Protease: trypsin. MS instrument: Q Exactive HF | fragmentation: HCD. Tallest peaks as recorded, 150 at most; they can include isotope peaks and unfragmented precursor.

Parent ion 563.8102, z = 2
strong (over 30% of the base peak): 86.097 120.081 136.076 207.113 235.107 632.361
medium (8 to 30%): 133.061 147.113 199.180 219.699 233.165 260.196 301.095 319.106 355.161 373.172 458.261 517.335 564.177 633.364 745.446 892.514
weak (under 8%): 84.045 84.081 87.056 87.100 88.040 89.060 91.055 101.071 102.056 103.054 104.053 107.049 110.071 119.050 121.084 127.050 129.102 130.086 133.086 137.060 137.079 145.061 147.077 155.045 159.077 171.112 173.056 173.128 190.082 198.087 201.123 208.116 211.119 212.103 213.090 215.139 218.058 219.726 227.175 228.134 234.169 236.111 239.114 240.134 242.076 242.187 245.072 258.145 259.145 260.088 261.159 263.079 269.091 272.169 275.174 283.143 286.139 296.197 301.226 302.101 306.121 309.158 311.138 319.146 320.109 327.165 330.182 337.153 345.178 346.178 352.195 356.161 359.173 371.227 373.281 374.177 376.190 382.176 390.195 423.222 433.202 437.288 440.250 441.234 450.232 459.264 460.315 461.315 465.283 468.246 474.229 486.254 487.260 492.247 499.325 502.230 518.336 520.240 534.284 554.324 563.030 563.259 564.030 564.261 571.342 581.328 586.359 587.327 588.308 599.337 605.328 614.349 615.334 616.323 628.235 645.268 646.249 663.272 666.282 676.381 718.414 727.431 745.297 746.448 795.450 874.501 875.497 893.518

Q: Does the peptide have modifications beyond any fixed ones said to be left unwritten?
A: Negative.

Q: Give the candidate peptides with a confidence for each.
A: AYFLDGSLLK - 0.99

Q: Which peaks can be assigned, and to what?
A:
84.081  imm. K-NH3
86.097  imm. L/I
87.100  imm. L/I+i
88.040  imm. D
120.081  imm. F
121.084  imm. F+i
127.050  int. GS-H2O
129.102  y1-H2O
130.086  y1-NH3
136.076  imm. Y
137.079  imm. Y+i
145.061  int. GS
147.113  y1
173.056  int. DG
173.128  int. SL-CO
199.180  int. LL-CO
201.123  int. SL
207.113  a2
208.116  a2+i
227.175  int. LL
233.165  int. FL-CO
234.169  int. FL-CO+i
235.107  b2
236.111  b2+i
240.134  int. GSL-H2O
242.076  int. DGS-H2O
242.187  y2-H2O
258.145  int. GSL
260.088  int. DGS
260.196  y2
261.159  int. FL
283.143  int. YF-CO
286.139  int. LDG
311.138  int. YF
371.227  int. GSLL
373.172  int. LDGS
373.281  y3
374.177  int. LDGS+i
382.176  b3
460.315  y4
461.315  y4+i
499.325  y5-H2O
517.335  y5
518.336  y5+i
614.349  y6-H2O
615.334  y6-NH3
632.361  y6
633.364  y6+i
727.431  y7-H2O
745.446  y7
746.448  y7+i
874.501  y8-H2O
875.497  y8-H2O+i
892.514  y8
893.518  y8+i

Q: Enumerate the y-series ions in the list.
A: y1, y2, y3, y4, y5, y6, y7 and y8.

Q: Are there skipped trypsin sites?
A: None were missed.

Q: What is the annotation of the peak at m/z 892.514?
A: m/z 892.514 represents y8, namely the last 8 residues (FLDGSLLK), charge 1+.

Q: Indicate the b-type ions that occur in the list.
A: b2 and b3.